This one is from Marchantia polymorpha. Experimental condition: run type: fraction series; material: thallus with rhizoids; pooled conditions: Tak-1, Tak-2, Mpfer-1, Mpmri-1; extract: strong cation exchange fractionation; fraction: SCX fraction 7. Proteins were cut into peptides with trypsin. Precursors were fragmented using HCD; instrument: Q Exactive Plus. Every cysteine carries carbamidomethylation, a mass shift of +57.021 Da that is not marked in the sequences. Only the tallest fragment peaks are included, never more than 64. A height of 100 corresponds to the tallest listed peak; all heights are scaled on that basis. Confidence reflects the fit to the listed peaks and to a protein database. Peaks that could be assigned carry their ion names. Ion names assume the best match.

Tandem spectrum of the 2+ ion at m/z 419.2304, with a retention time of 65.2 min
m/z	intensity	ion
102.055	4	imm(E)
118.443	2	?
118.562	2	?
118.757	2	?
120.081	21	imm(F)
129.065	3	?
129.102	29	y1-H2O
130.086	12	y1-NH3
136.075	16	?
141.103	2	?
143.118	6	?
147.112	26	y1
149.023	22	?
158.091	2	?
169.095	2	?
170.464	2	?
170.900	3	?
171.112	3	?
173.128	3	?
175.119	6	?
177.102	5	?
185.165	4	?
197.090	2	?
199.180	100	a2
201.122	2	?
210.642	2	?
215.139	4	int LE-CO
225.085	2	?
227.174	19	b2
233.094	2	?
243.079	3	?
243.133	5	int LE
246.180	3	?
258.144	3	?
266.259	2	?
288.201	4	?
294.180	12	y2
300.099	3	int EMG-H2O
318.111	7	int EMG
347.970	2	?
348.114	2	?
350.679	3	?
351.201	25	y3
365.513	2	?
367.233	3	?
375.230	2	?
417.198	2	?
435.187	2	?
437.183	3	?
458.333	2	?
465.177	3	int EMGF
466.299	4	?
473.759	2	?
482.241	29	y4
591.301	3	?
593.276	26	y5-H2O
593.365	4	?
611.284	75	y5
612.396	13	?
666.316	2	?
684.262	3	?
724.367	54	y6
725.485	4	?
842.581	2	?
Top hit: LLEMGFK
Certainty: 0.99
Mods: none
Elemental formula: C39H64N8O10S
Theoretical neutral mass: 836.4466 Da
Cleavages seen: 6 of 6
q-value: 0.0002
Protein: sulfate adenylyltransferase (AXG93_2767s1070, A0A176VUX1)
Order taken from the database: none